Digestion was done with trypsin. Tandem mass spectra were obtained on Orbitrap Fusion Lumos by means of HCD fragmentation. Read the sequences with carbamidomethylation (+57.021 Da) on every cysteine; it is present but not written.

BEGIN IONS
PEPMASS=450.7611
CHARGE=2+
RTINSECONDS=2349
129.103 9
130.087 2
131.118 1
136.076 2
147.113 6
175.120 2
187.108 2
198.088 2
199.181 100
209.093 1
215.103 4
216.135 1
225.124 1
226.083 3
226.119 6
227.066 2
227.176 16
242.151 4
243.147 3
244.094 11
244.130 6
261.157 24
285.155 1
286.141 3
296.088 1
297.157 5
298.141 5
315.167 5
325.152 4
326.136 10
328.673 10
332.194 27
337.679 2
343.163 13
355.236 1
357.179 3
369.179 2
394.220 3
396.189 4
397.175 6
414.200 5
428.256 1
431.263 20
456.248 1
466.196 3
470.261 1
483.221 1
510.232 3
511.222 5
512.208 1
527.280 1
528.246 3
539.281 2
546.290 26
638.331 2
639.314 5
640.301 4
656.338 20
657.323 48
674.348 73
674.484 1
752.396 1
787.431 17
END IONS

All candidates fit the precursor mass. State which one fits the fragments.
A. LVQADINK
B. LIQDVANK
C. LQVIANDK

B = LIQDVANK.

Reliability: 99%
Peaks accounted for:
129.103  y1-18
130.087  y1-17
147.113  y1
187.108  DV-28 internal
199.181  a2
215.103  DV internal
216.135  y4(2+)
227.176  b2
242.151  IQ internal
243.147  y2-18
244.094  QD internal
244.130  y2-17
261.157  y2
285.155  VAN internal
286.141  DVA internal
315.167  y3-17
328.673  y6-18(2+)
332.194  y3
337.679  y6(2+)
343.163  QDV internal
355.236  b3
357.179  IQD internal
394.220  y7(2+)
414.200  QDVA internal
431.263  y4
456.248  IQDV internal
470.261  b4
546.290  y5
656.338  y6-18
657.323  y6-17
674.348  y6
787.431  y7